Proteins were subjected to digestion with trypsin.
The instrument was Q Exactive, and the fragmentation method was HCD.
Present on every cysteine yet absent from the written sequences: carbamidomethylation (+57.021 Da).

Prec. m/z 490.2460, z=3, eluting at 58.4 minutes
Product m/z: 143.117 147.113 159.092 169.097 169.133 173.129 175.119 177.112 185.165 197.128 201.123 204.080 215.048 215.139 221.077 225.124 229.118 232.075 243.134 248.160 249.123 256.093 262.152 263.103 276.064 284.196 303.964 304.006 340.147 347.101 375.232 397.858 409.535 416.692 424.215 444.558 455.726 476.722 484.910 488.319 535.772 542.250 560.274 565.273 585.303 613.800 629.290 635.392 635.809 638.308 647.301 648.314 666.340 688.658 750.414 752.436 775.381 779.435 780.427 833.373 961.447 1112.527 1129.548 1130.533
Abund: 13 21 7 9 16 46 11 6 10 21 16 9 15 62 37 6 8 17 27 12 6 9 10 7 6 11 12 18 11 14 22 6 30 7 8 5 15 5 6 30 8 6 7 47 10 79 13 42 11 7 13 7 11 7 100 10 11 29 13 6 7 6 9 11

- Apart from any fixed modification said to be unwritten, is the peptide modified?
  Nope.

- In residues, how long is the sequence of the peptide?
  The peptide is 12 residues long.

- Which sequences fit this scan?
  LEPPAWHNEFTK
Conf.: confident
Competing matches: n/a

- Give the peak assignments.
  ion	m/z
y1+	147.113
Imm-W	159.092
a2+	215.139
b2-H2O+	225.124
b2+	243.134
y2+	248.160
y10+++	409.535
y9++	565.273
y10++	613.800
y5+	638.308
y7+	961.447
y9+	1129.548
Apparently also in the isolation window: ACDFLLSR (2+), giving y1+ 175.119, b2+ 232.075, y2+ 262.152, b3+ 347.101, y3+ 375.232, y4+ 488.319, y6+ 750.414